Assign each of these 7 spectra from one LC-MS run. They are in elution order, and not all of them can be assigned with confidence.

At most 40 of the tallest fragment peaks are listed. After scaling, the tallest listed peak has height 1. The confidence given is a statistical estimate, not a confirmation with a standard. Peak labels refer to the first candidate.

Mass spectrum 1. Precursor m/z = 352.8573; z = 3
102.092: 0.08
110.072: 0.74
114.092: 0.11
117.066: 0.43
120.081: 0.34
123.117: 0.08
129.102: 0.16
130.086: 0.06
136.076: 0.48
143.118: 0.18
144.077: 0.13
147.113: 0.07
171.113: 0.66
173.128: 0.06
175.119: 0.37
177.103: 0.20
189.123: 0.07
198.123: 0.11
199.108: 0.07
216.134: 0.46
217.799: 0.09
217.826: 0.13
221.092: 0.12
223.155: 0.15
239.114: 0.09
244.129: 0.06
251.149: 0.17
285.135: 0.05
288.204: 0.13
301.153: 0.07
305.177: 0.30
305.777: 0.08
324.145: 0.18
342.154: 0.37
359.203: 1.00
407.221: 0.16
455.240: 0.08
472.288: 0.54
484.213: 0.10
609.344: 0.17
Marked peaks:
- y1, 175.119
- y3, 359.203
- y4, 472.288
- y5, 609.344
- y5(2+), 305.177
- y7(2+), 407.221
- b2, 244.129
- b3, 301.153
- a1, 117.066
- a2, 216.134
- internal-HL-CO, 223.155
- internal-HL, 251.149
- internal-FH, 285.135
- internal-GFH, 342.154
- internal-GFHL, 455.240
- imm H, 110.072
- imm F, 120.081
Best candidate: (+57.02)-SVGFHLPSR - 70%; something unlisted - 30%

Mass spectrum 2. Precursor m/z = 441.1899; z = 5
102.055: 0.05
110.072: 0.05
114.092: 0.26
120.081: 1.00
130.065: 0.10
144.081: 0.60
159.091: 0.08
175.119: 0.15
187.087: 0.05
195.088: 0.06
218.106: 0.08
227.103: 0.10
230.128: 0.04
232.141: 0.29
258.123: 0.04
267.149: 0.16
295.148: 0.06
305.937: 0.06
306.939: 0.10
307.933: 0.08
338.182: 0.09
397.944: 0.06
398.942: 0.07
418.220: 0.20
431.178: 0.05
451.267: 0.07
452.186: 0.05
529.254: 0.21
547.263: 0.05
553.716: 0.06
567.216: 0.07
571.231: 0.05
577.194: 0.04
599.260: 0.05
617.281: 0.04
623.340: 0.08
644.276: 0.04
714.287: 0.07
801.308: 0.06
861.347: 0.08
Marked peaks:
- y1, 175.119
- y2, 232.141
- y3, 418.220
- y4, 571.231
- b2, 295.148
- b6, 617.281
- b8, 861.347
- b8(2+), 431.178
- a2, 267.149
- internal-GH, 195.088
- imm E, 102.055
- imm H, 110.072
- imm F, 120.081
- imm W, 159.091
Best candidate: FFGHGAEDSLADQAANEWGR with an aluminium ion in place of three protons (+23.958 Da) (unlocalised) - 40%; something unlisted - 60%

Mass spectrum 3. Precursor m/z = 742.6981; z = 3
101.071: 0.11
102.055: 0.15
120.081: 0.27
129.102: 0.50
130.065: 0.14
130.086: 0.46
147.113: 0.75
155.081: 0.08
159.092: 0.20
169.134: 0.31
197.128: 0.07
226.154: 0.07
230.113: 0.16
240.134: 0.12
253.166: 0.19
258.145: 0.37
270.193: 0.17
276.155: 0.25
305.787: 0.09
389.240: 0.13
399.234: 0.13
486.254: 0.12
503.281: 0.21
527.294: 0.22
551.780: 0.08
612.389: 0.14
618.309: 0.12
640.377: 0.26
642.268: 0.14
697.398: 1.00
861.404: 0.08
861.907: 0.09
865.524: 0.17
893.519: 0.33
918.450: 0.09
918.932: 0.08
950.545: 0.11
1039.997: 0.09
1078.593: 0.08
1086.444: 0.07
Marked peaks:
- y1, 147.113
- y2, 276.155
- y3, 389.240
- y4, 503.281
- y5, 618.309
- b2, 270.193
- b3, 399.234
- b4, 527.294
- b5, 640.377
- b6, 697.398
- b8, 893.519
- y1-H2O, 129.102
- y1-NH3, 130.086
- y2-H2O, 258.145
- y4-NH3, 486.254
- y8-H2O, 1086.444
- b2-NH3, 253.166
- a8, 865.524
- internal-GP, 155.081
- internal-PV-CO, 169.134
- internal-PV, 197.128
- internal-TQ, 230.113
- imm Q, 101.071
- imm E, 102.055
- imm F, 120.081
- imm W, 159.092
Best candidate: LREQLGPVTQEFWDNLEK with an aluminium ion in place of three protons (+23.958 Da); the site is not settled - 90%

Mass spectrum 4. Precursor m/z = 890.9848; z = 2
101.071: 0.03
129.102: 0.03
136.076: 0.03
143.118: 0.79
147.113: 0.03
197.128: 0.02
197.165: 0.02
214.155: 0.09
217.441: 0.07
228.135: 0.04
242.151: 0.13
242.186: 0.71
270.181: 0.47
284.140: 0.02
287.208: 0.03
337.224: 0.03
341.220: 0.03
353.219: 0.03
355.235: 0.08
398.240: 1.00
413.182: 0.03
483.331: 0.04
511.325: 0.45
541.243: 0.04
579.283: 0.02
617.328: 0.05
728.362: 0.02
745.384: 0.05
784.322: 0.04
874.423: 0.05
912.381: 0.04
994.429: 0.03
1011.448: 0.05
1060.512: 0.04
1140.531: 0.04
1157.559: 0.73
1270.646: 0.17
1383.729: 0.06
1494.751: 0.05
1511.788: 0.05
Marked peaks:
- y1, 147.113
- y5, 617.328
- y6, 745.384
- y7, 874.423
- y8, 1060.512
- y9, 1157.559
- y9(2+), 579.283
- y10, 1270.646
- y11, 1383.729
- y12, 1511.788
- b2, 270.181
- b3, 398.240
- b4, 511.325
- y1-H2O, 129.102
- y6-NH3, 728.362
- y9-NH3, 1140.531
- y12-NH3, 1494.751
- a1, 143.118
- a2, 242.186
- a4, 483.331
- internal-QI-CO, 214.155
- internal-VQ, 228.135
- internal-QI, 242.151
- internal-PW, 284.140
- internal-VQI, 341.220
- internal-QIL, 355.235
- internal-PWE, 413.182
- internal-PWEQ, 541.243
- internal-PWEQNE, 784.322
- imm Q, 101.071
Best candidate: (+57.02)-IVQILPWEQNEQVK - 70%; something unlisted - 30%

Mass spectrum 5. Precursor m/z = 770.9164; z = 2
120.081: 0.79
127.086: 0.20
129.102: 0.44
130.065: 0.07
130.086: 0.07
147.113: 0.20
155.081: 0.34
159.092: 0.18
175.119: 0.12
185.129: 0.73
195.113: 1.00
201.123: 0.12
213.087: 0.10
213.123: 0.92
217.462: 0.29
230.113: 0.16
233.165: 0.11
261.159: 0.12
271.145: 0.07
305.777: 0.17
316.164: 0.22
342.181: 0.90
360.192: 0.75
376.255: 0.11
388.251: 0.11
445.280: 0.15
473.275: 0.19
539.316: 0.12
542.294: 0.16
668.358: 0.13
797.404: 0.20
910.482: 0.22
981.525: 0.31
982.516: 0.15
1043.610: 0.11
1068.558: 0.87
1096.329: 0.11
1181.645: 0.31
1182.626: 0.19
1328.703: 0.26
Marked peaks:
- y1, 147.113
- y3, 376.255
- y4, 539.316
- y5, 668.358
- y6, 797.404
- y7, 910.482
- y8, 981.525
- y9, 1068.558
- y10, 1181.645
- y11, 1328.703
- b2, 213.123
- b3, 360.192
- b4, 473.275
- y1-H2O, 129.102
- y1-NH3, 130.086
- b2-H2O, 195.113
- b3-H2O, 342.181
- b5-H2O, 542.294
- a2, 185.129
- a4, 445.280
- internal-LS, 201.123
- internal-FL-CO, 233.165
- internal-FL, 261.159
- imm F, 120.081
Best candidate: (+26.02)-VSFLSALEEYTKK - 85%; something unlisted - 15%

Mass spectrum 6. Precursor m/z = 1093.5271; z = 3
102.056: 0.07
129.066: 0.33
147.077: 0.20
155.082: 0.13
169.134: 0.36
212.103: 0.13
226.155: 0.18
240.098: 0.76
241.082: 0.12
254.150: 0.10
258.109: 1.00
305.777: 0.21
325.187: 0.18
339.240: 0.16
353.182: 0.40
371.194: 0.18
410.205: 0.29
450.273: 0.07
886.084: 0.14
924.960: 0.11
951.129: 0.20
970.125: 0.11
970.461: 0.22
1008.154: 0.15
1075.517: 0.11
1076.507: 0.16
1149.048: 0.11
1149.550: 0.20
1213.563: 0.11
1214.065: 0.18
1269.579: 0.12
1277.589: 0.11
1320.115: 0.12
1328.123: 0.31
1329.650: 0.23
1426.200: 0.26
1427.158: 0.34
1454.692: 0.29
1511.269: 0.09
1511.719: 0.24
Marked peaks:
- y15(2+), 924.960
- y17(2+), 1075.517
- y18(2+), 1149.048
- y19(2+), 1213.563
- y20(2+), 1277.589
- y21(2+), 1328.123
- y23(2+), 1426.200
- y24(2+), 1454.692
- b2, 258.109
- b3, 371.194
- b2-H2O, 240.098
- b2-NH3, 241.082
- b3-H2O, 353.182
- b4-H2O, 410.205
- a1, 102.056
- internal-GP, 155.082
- internal-GPV, 254.150
- y18(2+) 13C, 1149.550
- y19(2+) 13C, 1214.065
Best candidate: EQLGPVTQEFWDNLEK(+57.02)ETEGLRQEMSK - 10%; EQLGPVTQEFWDNLEKETEGLRQE(+57.02)MSK - 5%; EQLGPVTQEFWDNLEKETE(+57.02)GLRQEMSK - 5%; EQLGPVTQEFWDNLEKE(+57.02)TEGLRQEMSK - 5%; something unlisted - 75%
The doubt is over which residue is modified.

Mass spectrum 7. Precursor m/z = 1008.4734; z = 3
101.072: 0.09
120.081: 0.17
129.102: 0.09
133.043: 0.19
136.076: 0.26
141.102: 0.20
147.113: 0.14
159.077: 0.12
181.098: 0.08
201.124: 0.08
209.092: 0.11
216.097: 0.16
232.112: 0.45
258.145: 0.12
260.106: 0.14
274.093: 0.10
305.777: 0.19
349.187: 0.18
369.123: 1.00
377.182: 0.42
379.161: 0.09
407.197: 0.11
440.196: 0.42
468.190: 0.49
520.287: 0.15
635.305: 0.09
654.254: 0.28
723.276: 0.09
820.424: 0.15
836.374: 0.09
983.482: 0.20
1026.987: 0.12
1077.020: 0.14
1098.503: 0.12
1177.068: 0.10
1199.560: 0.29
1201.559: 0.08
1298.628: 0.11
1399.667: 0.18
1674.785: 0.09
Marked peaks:
- y1, 147.113
- y3, 407.197
- y4, 520.287
- y5, 635.305
- y7, 820.424
- y8, 983.482
- y9, 1098.503
- y10, 1199.560
- y11, 1298.628
- y12, 1399.667
- y14, 1674.785
- y17(2+), 1026.987
- y1-H2O, 129.102
- y2-H2O, 258.145
- b2-H2O, 209.092
- b3-H2O, 369.123
- b4-H2O, 468.190
- b5-H2O, 654.254
- internal-SL, 201.124
- internal-SQ, 216.097
- internal-C(+57.02)V-CO, 232.112
- internal-C(+57.02)V, 260.106
- internal-YGK, 349.187
- internal-FQT, 377.182
- internal-SQY, 379.161
- imm Q, 101.072
- imm F, 120.081
- imm C(cam), 133.043
- imm Y, 136.076
Best candidate: EPC(+57.02)VE(+57.02)SLVSQYFQTVTDYGKDLMEK - 70%; something unlisted - 30%

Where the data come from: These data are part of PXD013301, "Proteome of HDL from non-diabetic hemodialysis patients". The biological material was derived from Homo sapiens. Experimental condition: material: HDL from plasma; clinical group: hemodialysis, non-diabetic. Protease used: trypsin. Instrument = Q Exactive.